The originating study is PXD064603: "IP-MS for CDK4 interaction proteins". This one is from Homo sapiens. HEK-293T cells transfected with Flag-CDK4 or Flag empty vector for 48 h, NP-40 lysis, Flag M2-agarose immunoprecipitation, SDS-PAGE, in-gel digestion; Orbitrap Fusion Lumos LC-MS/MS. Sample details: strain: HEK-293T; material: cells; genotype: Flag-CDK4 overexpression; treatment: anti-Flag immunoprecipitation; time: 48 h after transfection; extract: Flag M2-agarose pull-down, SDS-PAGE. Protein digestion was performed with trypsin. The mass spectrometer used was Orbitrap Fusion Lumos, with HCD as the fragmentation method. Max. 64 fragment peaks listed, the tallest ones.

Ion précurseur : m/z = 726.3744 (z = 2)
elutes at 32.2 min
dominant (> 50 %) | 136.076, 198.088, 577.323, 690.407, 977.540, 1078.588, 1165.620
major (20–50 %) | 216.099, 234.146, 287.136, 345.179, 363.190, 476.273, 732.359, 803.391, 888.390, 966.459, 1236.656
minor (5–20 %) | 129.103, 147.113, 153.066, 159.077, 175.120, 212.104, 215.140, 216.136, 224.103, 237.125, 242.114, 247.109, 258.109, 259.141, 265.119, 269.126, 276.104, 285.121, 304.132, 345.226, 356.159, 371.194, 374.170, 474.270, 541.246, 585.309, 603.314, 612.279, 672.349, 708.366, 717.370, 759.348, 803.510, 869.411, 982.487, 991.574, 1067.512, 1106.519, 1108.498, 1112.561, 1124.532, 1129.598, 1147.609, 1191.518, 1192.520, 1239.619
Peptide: GSAASTC[Propionamide]ILTIESK
Est. probability: 0.75
Measured neutral mass: 1450.734 Da
Assignments: y1-H2O (129.10), y1 (147.11), int(SA) (159.08), b3-H2O (198.09), int(LT) (215.14), b3 (216.10), y2-H2O (216.14), y2 (234.15), a4 (259.14), b4-H2O (269.13), int(TC[Propionamide]) (276.10), b4 (287.14), y3-H2O (345.18), b5-H2O (356.16), y3 (363.19), b5 (374.17), y4 (476.27), y5 (577.32), y6 (690.41), precursor-H2O^2+ (717.37), y8 (977.54), y9 (1078.59), y10-H2O (1147.61), y10 (1165.62), y11 (1236.66)